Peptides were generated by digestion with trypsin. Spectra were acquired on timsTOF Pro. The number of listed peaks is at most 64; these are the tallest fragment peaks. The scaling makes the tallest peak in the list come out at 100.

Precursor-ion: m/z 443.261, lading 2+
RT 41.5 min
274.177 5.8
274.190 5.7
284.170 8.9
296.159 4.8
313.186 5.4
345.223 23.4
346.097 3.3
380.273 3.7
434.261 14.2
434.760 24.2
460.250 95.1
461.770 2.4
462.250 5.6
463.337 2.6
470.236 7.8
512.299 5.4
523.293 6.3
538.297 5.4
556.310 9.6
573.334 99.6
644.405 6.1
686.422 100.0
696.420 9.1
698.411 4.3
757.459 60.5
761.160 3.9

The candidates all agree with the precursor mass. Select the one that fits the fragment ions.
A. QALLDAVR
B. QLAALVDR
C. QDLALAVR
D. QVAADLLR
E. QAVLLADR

Answer A: QALLDAVR. Matched b and y fragment ions: 7 for A, 3 for B, 3 for C, 1 for D and 2 for E.

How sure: 99%
Annotation: 686.422 [y6]; 573.334 [y5]; 460.250 [y4]; 757.459 [y7]; 345.223 [y3]; 556.310 [y5-NH3]; 523.293 [b5-H2O]; 274.190 [y2]; 313.186 [b3]; 296.159 [b3-NH3]